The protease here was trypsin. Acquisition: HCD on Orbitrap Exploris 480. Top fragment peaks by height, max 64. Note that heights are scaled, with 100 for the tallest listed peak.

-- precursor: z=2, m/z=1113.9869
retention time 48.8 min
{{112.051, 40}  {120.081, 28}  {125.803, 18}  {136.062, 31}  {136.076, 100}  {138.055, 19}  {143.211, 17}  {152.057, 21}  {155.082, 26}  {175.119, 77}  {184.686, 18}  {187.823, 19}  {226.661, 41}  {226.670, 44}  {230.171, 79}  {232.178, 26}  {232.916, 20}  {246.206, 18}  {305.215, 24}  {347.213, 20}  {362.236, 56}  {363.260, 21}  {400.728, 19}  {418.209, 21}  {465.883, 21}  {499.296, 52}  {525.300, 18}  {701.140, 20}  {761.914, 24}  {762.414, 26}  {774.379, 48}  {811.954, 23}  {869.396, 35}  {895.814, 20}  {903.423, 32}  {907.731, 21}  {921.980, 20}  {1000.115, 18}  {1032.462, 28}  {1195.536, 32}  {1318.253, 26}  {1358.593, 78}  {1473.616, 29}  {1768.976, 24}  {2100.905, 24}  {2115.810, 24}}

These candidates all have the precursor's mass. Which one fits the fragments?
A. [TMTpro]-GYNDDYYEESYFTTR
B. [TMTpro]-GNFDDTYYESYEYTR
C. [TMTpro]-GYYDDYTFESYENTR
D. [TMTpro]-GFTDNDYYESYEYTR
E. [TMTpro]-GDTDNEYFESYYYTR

The answer is A. For the b and y ions, the match counts are 10 for A, 2 for B, 3 for C, 2 for D and 2 for E.

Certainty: 99%
Ions assigned:
175.119,y1
774.379,y6
903.423,y7
1358.593,y10
1473.616,y11
362.236,b1
525.300,b2
869.396,b5
1032.462,b6
1195.536,b7
120.081,imm(F)
136.076,imm(Y)
305.215,cleaved tag